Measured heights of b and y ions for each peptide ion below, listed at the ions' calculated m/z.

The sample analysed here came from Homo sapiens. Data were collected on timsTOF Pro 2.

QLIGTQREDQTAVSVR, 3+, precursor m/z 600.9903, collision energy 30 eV
  add_peak(355.234, 77) b3
  add_peak(361.219, 65) y3
  add_peak(460.288, 100) y4
  add_peak(521.270, 86) b9(2+)
  add_peak(531.325, 38) y5
  add_peak(632.373, 15) y6
  add_peak(635.823, 75) b11(2+)
  add_peak(644.834, 80) y11(2+)
  add_peak(695.358, 91) y12(2+)
  add_peak(723.868, 97) y13(2+)
  add_peak(760.431, 17) y7
  add_peak(780.410, 42) y14(2+)
  add_peak(875.458, 18) y8

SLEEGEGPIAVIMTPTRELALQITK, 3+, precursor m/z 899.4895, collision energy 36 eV
  add_peak(330.166, 31) b3
  add_peak(459.209, 38) b4
  add_peak(516.230, 30) b5
  add_peak(602.387, 15) y5
  add_peak(635.380, 34) y11(2+)
  add_peak(645.273, 69) b6
  add_peak(702.294, 17) b7
  add_peak(893.019, 52) y16(2+)
  add_peak(998.087, 100) y18(2+)
  add_peak(1026.598, 54) y19(2+)
  add_peak(1082.536, 14) b11
  add_peak(1091.119, 77) y20(2+)
  add_peak(1119.630, 72) y21(2+)
  add_peak(1184.151, 31) y22(2+)
  add_peak(1248.672, 31) y23(2+)

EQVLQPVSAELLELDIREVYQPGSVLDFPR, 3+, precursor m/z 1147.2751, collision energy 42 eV
  add_peak(210.124, 16) y3(2+)
  add_peak(258.108, 17) b2
  add_peak(357.177, 39) b3
  add_peak(419.240, 32) y3
  add_peak(470.261, 52) b4
  add_peak(494.267, 16) y9(2+)
  add_peak(598.320, 32) b5
  add_peak(639.828, 28) y11(2+)
  add_peak(794.441, 33) b7
  add_peak(831.934, 36) y14(2+)
  add_peak(833.452, 20) y7
  add_peak(881.473, 31) b8
  add_peak(987.526, 22) y9
  add_peak(1032.055, 100) b18(2+)
  add_peak(1081.589, 34) b19(2+)
  add_peak(1115.584, 37) y10
  add_peak(1227.150, 10) b21(2+)
  add_peak(1278.648, 41) y11
  add_peak(1280.176, 18) y22(2+)
  add_peak(1323.692, 27) y23(2+)
  add_peak(1421.753, 61) y25(2+)
  add_peak(1436.763, 47) b13
  add_peak(1485.782, 9) y26(2+)
  add_peak(1511.293, 22) b27(2+)
  add_peak(1542.324, 15) y27(2+)
  add_peak(1591.858, 15) y28(2+)
  add_peak(1664.874, 27) b15

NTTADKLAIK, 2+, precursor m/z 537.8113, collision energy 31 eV
  add_peak(216.098, 87) b2
  add_peak(331.234, 81) y3
  add_peak(388.183, 76) b4
  add_peak(444.318, 92) y4
  add_peak(503.210, 32) b5
  add_peak(572.413, 87) y5
  add_peak(631.305, 41) b6
  add_peak(687.440, 40) y6
  add_peak(744.389, 16) b7
  add_peak(758.477, 100) y7
  add_peak(815.426, 17) b8
  add_peak(859.525, 78) y8
  add_peak(928.510, 43) b9
  add_peak(960.572, 35) y9

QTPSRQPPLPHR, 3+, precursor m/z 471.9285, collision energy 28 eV
  add_peak(230.114, 100) b2
  add_peak(312.178, 16) y2
  add_peak(327.166, 54) b3
  add_peak(409.231, 55) y3
  add_peak(414.198, 29) b4
  add_peak(522.315, 64) y4
  add_peak(570.299, 25) b5
  add_peak(592.836, 84) y10(2+)
  add_peak(619.367, 57) y5
  add_peak(643.360, 22) y11(2+)
  add_peak(698.358, 62) b6
  add_peak(716.420, 15) y6

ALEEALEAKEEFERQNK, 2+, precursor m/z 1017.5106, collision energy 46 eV
  add_peak(314.171, 19) b3
  add_peak(389.214, 21) y3
  add_peak(443.214, 98) b4
  add_peak(514.251, 56) b5
  add_peak(545.315, 98) y4
  add_peak(627.335, 100) b6
  add_peak(674.358, 19) y5
  add_peak(756.377, 19) b7
  add_peak(821.426, 48) y6
  add_peak(950.469, 19) y7
  add_peak(1079.512, 62) y8
  add_peak(1207.607, 44) y9
  add_peak(1278.644, 48) y10
  add_peak(1407.686, 21) y11

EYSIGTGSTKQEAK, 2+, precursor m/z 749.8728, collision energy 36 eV
  add_peak(380.145, 76) b3
  add_peak(475.251, 89) y4
  add_peak(651.298, 96) b6
  add_peak(791.426, 87) y7
  add_peak(848.447, 100) y8
  add_peak(949.495, 46) y9
  add_peak(1006.516, 50) y10
  add_peak(1119.600, 52) y11
  add_peak(1206.632, 46) y12
  add_peak(1281.596, 91) b12
  add_peak(1352.633, 61) b13

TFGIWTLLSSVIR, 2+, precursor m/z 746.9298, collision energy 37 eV
  add_peak(306.145, 77) b3
  add_peak(419.229, 68) b4
  add_peak(474.303, 56) y4
  add_peak(561.336, 69) y5
  add_peak(605.308, 100) b5
  add_peak(674.420, 35) y6
  add_peak(787.504, 55) y7
  add_peak(888.551, 44) y8
  add_peak(932.524, 60) b8
  add_peak(1074.631, 66) y9
  add_peak(1244.736, 35) y11